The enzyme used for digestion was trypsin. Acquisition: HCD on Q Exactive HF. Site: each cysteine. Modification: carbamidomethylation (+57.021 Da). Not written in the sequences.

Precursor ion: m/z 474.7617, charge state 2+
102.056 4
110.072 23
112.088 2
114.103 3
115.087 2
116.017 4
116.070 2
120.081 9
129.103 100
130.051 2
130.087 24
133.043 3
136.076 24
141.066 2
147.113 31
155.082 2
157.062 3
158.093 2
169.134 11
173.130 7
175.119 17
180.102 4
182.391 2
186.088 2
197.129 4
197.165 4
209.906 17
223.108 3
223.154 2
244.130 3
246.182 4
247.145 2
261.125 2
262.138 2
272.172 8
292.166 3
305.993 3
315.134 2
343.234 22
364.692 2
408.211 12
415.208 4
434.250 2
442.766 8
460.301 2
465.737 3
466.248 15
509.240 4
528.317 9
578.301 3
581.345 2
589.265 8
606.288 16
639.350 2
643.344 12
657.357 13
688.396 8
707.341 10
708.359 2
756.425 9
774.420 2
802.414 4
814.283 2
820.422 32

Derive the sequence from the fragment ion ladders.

Precursor: m/z 474.7617; charge: 2+; neutral mass: 947.509 Da.

y series | from C-terminus | start H2O + H+ (19.018):
y1 147.113: +128.095 = K
y2 246.182: +99.069 = V
y3 343.234: +97.052 = P
y5 528.317: +185.083 = possibly A + N, or G + Q (order not shown)
y6 657.357: +129.040 = E
y7 820.422: +163.065 = Y
Intact peptide (MH+) less the final y ion: 128.09 = K

The b ladder begins at 1.007 (a proton) and is read from the N-terminus:
b2 292.166: +291.159 = possibly K + Y (order not shown)
b? 606.288: +314.122 = possibly Q + W (order not shown)
b? 802.414: +196.126 = possibly P + V (order not shown)
The whole peptide (MH+ - H2O) lies 128.09 above the last b ion, matching K

Together the steps give KYE[185.083]PVK, with each open stretch written as its mass.

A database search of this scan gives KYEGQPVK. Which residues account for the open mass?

Gap 185.083 -> GQ (185.080)
Total: 947.508 Da calculated, 947.509 Da from the precursor.

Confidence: very high
Identified fragments:
| m/z | ion |
|---|---|
| 147.113 | y1 |
| 246.182 | y2 |
| 343.234 | y3 |
| 528.317 | y5 |
| 657.357 | y6 |
| 820.422 | y7 |
| 292.166 | b2 |
| 606.288 | b5 |
| 802.414 | b7 |
| 129.103 | y1-H2O |
| 130.087 | y1-NH3 |
| 639.350 | y6-H2O |
| 589.265 | b5-NH3 |
| 774.420 | a7 |
| 466.248 | p-NH3++ |
| 102.056 | imm. E |
| 136.076 | imm. Y |